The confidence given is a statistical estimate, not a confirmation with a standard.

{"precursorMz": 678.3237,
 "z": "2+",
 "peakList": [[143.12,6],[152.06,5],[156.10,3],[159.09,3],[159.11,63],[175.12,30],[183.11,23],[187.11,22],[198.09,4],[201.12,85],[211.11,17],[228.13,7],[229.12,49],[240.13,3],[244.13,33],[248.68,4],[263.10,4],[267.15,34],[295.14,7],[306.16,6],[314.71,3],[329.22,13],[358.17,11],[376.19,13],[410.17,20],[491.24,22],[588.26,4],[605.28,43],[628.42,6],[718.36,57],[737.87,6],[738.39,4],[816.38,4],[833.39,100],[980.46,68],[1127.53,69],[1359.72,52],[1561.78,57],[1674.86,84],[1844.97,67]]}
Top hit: EVFFDLNGQMR (secure, 99%)
Modifications: none
Molecular formula: C60H90N16O18S
Calculated monoisotopic mass: 1354.6340 Da
Mass error: -0.8 ppm
Explained intensity: 56%
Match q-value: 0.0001
Protein: Pyruvate carboxylase 1 (pyc-1, O17732)
Taxon: Caenorhabditis elegans
Marked peaks: 175.12 y_1, 201.12 a_2, 211.11 b_2-H2O, 228.13 int LN, 229.12 b_2, 263.10 int FD, 267.15 int FF-CO, 295.14 int FF, 306.16 y_2, 358.17 b_3-H2O, 376.19 b_3, 491.24 y_4, 588.26 y_5-NH3, 605.28 y_5, 718.36 y_6, 833.39 y_7, 980.46 y_8, 1127.53 y_9

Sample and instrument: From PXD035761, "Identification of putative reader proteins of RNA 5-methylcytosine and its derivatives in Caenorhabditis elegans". Derived from Caenorhabditis elegans. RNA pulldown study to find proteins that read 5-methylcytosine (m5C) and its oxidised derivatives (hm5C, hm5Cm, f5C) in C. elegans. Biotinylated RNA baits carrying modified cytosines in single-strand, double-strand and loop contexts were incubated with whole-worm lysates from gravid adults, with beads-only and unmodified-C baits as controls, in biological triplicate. The digestion used trypsin. Data acquired on Q Exactive. Multiply charged fragments may be listed at their singly charged m/z, since the data were charge-deconvoluted.